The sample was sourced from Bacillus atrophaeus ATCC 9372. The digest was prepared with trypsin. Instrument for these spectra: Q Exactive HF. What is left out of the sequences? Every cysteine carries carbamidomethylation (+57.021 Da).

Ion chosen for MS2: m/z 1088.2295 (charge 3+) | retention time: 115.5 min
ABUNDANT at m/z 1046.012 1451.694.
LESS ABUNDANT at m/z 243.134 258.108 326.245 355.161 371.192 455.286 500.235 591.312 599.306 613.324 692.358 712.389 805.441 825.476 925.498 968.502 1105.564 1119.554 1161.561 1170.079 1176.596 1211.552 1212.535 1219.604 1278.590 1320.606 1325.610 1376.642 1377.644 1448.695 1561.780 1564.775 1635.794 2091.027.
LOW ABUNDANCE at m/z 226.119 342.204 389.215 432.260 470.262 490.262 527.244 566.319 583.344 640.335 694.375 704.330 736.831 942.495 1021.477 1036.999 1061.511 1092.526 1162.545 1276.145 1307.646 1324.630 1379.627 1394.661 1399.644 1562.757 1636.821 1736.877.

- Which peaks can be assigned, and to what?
  389.215 (y3 +NQK) | 490.262 (y4 +T) | 591.312 (y5 +T) | 692.358 (y6 +T) | 805.441 (y7 +I) | 968.502 (y8 +Y) | 1105.564 (y9 +H) | 1176.596 (y10 +A) | 1307.646 (y11 +M) | 1394.661 (y12 +S) | 1451.694 (y13 +G) | 1564.775 (y14 +I) | 1635.794 (y15 +A) | 1736.877 (y16 +T) | 2091.027 (y19 +PQE) | 1046.012 (y19 2+) | 1119.554 (y20 2+ +F) | 1170.079 (y21 2+ +T) | 1219.604 (y22 2+ +V) | 1276.145 (y23 2+ +L) | 326.245 (b3 +LVL) | 455.286 (b4 +E) | 583.344 (b5 +Q) | 712.389 (b6 +E) | 825.476 (b7 +L) | 1376.642 (y12-H2O) | 1377.644 (y12-NH3) | 1036.999 (y19-H2O 2+) | 1161.561 (y21-NH3 2+) | 566.319 (b5-NH3) | 694.375 (b6-H2O) | 226.119 (int(PQ)) | 243.134 (int(LE)) | 258.108 (int(EQ)) | 342.204 (int(VLE)) | 355.161 (int(PQE)) | 371.192 (int(LEQ)) | 470.262 (int(VLEQ)) | 500.235 (int(LEQE)) | 527.244 (int(PQETA)) | 640.335 (int(PQETAI))

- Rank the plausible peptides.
  #1 LVLEQELVTFPQETAIGSMAHYITTTNQK [99%]

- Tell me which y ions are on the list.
  y3, y4, y5, y6, y7, y8, y9, y10, y11, y12, y13, y14, y15, y16, y19, y20, y21, y22 and y23.

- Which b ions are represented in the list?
  b3, b4, b5, b6 and b7.